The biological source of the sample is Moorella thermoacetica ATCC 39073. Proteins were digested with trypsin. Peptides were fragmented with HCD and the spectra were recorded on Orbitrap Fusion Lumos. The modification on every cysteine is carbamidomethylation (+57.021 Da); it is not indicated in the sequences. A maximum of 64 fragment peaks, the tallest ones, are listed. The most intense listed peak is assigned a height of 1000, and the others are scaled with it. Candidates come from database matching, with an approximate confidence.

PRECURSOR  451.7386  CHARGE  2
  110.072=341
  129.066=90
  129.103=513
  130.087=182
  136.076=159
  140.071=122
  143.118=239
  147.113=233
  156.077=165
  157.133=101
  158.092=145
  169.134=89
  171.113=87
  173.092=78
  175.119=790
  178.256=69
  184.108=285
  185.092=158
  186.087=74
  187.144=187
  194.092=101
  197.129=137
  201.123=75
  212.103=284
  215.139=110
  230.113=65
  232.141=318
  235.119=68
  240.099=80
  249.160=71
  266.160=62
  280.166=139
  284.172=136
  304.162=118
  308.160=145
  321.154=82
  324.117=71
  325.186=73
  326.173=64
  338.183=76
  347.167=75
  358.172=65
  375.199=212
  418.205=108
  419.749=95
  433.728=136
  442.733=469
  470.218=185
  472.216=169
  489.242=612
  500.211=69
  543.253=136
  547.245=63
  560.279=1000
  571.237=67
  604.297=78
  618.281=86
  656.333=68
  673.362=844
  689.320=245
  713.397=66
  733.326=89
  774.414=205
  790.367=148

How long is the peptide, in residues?
It contains 8 residues.

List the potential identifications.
{"QTLANAER": "99%"}

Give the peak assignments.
{"y1-NH3": 158.092, "y1": 175.119, "internal AN": 186.087, "internal TL-CO": 187.144, "internal TL-H2O": 197.129, "b2-H2O": 212.103, "internal TL": 215.139, "b2": 230.113, "y2": 304.162, "b3-H2O": 325.186, "b3-NH3": 326.173, "y3-NH3": 358.172, "y3": 375.199, "p-H2O++": 442.733, "y4-NH3": 472.216, "y4": 489.242, "y5-NH3": 543.253, "y5": 560.279, "y6-NH3": 656.333, "y6": 673.362, "y7": 774.414}

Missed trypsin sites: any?
No missed sites.